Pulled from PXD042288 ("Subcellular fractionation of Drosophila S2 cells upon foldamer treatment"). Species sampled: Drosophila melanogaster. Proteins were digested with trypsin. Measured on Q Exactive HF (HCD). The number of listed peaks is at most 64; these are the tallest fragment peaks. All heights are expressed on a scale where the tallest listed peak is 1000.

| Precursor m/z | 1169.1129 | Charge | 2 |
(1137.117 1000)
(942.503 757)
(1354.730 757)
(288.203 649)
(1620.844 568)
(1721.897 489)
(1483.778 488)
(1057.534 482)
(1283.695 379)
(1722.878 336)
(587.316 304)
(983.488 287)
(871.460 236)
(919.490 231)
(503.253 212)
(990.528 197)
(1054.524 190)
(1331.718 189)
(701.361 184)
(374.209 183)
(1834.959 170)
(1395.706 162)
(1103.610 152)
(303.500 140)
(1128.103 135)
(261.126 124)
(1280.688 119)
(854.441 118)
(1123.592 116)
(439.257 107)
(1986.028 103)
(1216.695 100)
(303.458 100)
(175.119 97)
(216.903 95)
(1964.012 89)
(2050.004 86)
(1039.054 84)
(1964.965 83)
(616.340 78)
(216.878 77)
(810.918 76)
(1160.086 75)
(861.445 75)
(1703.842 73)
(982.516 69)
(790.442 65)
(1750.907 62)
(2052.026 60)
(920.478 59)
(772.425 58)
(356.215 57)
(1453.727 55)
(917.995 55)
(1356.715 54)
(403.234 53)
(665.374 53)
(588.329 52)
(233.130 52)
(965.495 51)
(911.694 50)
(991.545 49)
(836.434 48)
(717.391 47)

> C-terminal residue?
R = arginine.

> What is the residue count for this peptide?
A total of 21 residues.

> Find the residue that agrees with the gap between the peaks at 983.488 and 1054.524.
It works out to 71.036, which fits alanine (A) (residue mass 71.037).

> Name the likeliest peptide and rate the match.
  M[Oxidation]LLELTHEAIIDAGLNPSDLR (99%)

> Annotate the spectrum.
175.119 = y(1), 233.130 = a(2), 261.126 = b(2), 288.203 = y(2), 374.209 = b(3), 403.234 = y(3), 439.257 = b(4)-CH4SO, 503.253 = b(4), 587.316 = y(5), 616.340 = b(5), 701.361 = y(6), 717.391 = b(6), 790.442 = b(7)-CH4SO, 810.918 = y(15)²⁺, 836.434 = b(7)-H2O, 854.441 = b(7), 861.445 = y(16)²⁺, 871.460 = y(8), 917.995 = y(17)²⁺, 919.490 = b(8)-CH4SO, 942.503 = y(9), 982.516 = y(18)²⁺, 983.488 = b(8), 990.528 = b(9)-CH4SO, 1039.054 = y(19)²⁺, 1054.524 = b(9), 1057.534 = y(10), 1103.610 = b(10)-CH4SO, 1137.117 = prec-CH4SO²⁺, 1160.086 = prec-H2O²⁺, 1216.695 = b(11)-CH4SO, 1280.688 = b(11), 1283.695 = y(12), 1331.718 = b(12)-CH4SO, 1354.730 = y(13), 1395.706 = b(12), 1483.778 = y(14), 1620.844 = y(15), 1703.842 = y(16)-H2O, 1721.897 = y(16), 1750.907 = b(16), 1834.959 = y(17), 1964.012 = y(18), 1986.028 = b(19)-CH4SO, 2050.004 = b(19)

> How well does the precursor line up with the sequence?
The deviation from the calculated m/z of 1169.1096 is +2.8 ppm.

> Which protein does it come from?
Fatty acid synthase (FASN1, B7Z001), residues 221 to 241 (not unique: other genes encoding it, 1).

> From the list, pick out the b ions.
b2, b3, b4, b5, b6, b7, b8, b9, b11, b12, b16 and b19.

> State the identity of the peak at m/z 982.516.
The peak at m/z 982.516 belongs to y(18)²⁺, i.e. the last 18 residues (ELTHEAIIDAGLNPSDLR), charge 2+.